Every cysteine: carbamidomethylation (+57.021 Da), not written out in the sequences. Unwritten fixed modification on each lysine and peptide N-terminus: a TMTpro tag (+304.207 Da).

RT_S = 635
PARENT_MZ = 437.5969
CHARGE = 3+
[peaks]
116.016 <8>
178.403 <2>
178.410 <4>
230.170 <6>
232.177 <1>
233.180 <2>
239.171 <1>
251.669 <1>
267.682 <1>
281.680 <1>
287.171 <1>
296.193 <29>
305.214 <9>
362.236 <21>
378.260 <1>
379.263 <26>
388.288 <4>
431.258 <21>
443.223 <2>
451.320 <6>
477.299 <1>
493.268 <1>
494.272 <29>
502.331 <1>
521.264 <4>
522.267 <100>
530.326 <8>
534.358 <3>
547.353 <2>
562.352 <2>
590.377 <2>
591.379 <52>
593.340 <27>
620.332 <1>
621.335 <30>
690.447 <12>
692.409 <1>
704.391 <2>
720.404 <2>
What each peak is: 451.320 = y(1) +K; 534.358 = y(2) +T[-18.0106]; 267.682 = y(2)^2; 591.379 = y(3) +G; 296.193 = y(3)^2; 690.447 = y(4) +V; 362.236 = b(1) +G; 522.267 = b(2) +C; 621.335 = b(3) +V; 720.404 = b(4) +V; 494.272 = a(2); 593.340 = a(3); 692.409 = a(4); 305.214 = whole tag
Hits:
#1 GCVVGT[-18.0106]K (0.90)
PTMs: dehydration on T6; Chemical formula: C45[13C]14H101N11[15N]4O15S; Precursor mass error: +1.2 ppm; Explained intensity: 75%; Bond coverage: 6 of 6; Neutral mass: 1309.769 Da

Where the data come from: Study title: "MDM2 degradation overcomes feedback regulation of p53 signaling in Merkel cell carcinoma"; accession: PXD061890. Species of origin: Homo sapiens. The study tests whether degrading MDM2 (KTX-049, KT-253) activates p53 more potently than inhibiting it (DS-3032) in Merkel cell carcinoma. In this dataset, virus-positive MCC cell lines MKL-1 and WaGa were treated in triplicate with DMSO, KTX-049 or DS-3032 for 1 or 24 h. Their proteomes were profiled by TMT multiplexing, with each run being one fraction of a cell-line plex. Peptides were generated by digestion with trypsin. Instrument = Orbitrap Fusion Lumos; fragmentation = HCD.